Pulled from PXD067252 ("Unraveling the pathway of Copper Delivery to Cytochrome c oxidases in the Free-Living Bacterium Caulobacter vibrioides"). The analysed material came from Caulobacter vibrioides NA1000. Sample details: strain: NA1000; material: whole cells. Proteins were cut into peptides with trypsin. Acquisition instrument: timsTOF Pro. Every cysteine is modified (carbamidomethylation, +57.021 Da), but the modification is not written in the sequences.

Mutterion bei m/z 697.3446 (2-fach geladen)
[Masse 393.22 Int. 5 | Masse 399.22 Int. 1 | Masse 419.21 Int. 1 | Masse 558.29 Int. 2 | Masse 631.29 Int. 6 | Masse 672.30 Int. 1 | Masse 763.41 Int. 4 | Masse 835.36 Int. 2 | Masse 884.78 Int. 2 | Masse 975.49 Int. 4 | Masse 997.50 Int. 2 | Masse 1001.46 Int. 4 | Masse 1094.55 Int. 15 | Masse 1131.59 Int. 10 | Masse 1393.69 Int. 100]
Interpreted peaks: 393.22 is y3, 763.41 is y7, 975.49 is y9, 1131.59 is y10, 419.21 is b3, 631.29 is b5, 1001.46 is b9, 1393.69 is precursor
Sequences that fit:
* FDRPDAIADFAR | 90%
PTMs: none; Elemental formula: C62H92N18O19; Theoretical neutral mass: 1392.6786 Da; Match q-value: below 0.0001; Protein: Beta-xylanase (CCNA_03137, A0A0H3CBI1); Observed mass: 1392.675 Da; Order not fixed by the main ion series: F1-D2, P4-D5, A6-D9, F10-R12